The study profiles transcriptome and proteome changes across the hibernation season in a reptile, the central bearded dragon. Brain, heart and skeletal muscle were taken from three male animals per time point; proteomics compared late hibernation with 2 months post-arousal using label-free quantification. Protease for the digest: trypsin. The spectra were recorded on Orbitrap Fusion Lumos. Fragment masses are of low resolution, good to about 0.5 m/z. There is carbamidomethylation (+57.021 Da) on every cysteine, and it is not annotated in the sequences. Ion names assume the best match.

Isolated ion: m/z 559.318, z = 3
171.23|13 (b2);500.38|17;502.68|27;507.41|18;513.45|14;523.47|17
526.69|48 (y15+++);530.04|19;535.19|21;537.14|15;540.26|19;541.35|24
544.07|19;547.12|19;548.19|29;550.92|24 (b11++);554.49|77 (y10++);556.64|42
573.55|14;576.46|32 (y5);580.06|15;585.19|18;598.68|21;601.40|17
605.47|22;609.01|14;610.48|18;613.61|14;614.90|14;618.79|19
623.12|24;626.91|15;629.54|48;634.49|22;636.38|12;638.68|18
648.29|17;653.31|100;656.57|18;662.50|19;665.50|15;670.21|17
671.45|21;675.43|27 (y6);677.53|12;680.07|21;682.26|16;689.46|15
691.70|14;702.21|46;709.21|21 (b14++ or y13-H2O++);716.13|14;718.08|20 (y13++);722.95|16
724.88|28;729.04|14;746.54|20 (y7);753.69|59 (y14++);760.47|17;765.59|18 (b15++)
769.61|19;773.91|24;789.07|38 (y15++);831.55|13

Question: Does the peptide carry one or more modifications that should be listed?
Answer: None.

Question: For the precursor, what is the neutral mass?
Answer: The m/z less the proton mass (1.00728), all multiplied by 3, is 1674.932 Da.

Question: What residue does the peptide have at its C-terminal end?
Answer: Lysine, symbol K.

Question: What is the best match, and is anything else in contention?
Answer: VAAAKKTEMAVSTQIK (0.99)

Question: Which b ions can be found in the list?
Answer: b2, b11 and b15.

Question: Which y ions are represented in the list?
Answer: y5, y6, y7, y10, y13, y14 and y15.

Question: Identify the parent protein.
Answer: Titin (TTN, A0ABM5EUM0), residues 741 to 756.